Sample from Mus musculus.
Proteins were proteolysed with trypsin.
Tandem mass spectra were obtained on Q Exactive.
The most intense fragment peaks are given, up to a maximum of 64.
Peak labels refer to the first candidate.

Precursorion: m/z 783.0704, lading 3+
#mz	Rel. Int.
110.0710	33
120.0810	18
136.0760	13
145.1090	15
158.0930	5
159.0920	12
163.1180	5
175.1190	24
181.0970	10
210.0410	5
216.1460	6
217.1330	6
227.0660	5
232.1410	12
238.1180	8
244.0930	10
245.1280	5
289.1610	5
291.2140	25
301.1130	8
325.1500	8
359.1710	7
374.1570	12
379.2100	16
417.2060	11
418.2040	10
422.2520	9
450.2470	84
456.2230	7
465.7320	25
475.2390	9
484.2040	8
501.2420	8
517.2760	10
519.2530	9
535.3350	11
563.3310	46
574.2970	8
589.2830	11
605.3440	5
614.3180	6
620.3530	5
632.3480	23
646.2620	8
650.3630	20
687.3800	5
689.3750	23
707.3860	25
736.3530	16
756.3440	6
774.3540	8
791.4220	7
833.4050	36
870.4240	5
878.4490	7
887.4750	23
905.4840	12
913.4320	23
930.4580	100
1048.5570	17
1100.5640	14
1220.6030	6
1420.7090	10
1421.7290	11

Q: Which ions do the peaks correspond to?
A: y1 175.1190; y2 289.1610; y3 475.2390; y4 589.2830; y5 736.3530; y6 833.4050; y6^2 417.2060; y7 930.4580; y7^2 465.7320; y9 1100.5640; b1 216.1460; b2 379.2100; b3 450.2470; b4 563.3310; b5 650.3630; b6 707.3860; b8 905.4840; y1-17 158.0930; y7-17 913.4320; b5-18 632.3480; b6-18 689.3750; b8-18 887.4750; a3 422.2520; a4 535.3350; int(PF-28) 217.1330; int(QD) 244.0930; int(PF) 245.1280; int(QDG) 301.1130; int(PFN) 359.1710; int(PPFN) 456.2230; int(PPFNWN) 756.3440; imm F 120.0810; imm Y 136.0760; imm W 159.0920; intact tag 145.1090

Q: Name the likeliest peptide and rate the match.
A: [+144.1021]-AYAISGPTVQDGLPPFNWNR (confidence 0.99)

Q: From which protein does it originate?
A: Phospholipase B-like 1 (Plbd1, Q8VCI0), residues 506 to 525.